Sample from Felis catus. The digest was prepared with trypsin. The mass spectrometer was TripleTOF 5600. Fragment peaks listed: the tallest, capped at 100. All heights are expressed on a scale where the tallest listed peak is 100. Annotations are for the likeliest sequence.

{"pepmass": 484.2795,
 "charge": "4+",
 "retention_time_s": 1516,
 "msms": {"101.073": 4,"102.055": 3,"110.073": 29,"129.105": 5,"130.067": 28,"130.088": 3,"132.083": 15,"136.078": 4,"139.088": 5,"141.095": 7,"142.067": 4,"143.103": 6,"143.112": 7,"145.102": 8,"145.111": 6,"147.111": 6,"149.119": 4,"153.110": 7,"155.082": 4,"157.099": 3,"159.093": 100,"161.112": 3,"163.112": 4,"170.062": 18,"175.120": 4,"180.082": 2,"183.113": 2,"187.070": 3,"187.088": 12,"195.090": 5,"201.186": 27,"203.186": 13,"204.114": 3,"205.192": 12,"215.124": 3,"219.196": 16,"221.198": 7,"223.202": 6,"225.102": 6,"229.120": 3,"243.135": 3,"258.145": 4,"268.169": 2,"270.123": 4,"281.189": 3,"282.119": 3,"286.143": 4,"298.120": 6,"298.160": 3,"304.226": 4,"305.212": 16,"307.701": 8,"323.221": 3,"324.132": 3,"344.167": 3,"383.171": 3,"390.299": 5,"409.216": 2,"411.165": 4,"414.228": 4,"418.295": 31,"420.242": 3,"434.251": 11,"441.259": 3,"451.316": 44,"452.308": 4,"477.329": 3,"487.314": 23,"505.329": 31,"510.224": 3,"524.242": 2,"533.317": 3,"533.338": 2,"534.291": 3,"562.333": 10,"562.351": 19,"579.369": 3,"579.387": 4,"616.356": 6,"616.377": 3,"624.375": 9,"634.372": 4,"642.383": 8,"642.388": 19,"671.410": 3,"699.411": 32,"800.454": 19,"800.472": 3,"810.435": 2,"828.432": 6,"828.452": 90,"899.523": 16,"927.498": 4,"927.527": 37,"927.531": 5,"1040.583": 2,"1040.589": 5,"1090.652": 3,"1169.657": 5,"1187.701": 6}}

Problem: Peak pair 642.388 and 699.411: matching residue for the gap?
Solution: It works out to 57.023, which fits glycine (G) (residue mass 57.021).

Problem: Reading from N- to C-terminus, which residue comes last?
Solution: Lysine [K].

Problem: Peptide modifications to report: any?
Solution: Yes. Modification entry: an iTRAQ 8-plex tag on the N-terminus and an iTRAQ 8-plex tag on K11.

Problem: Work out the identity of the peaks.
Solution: 102.055 Imm-E, 110.073 Imm-H, 159.093 Imm-W, 187.070 internal-GE, 229.120 internal-EV, 243.135 internal-LE, 282.119 internal-SHG, 305.212 intact tag, 324.132 internal-HGE, 390.299 a(1), 411.165 internal-SHGE, 418.295 b(1), 451.316 y(1), 477.329 a(2), 487.314 b(2)-H2O, 505.329 b(2), 562.351 y(2)-NH3, 579.369 y(2), 624.375 b(3)-H2O, 642.388 b(3), 671.410 a(4), 699.411 b(4), 800.454 a(5), 810.435 b(5)-H2O, 828.452 b(5), 899.523 a(6), 927.527 b(6), 1040.589 b(7), 1169.657 b(8)

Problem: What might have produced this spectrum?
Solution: (itraq8)-ISHGEVLEWQK(itraq8)
Certainty: 99%

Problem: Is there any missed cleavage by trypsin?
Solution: No.

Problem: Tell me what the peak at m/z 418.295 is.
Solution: The peak at m/z 418.295 comes from b(1), that is, the first residue (I), charge 1+.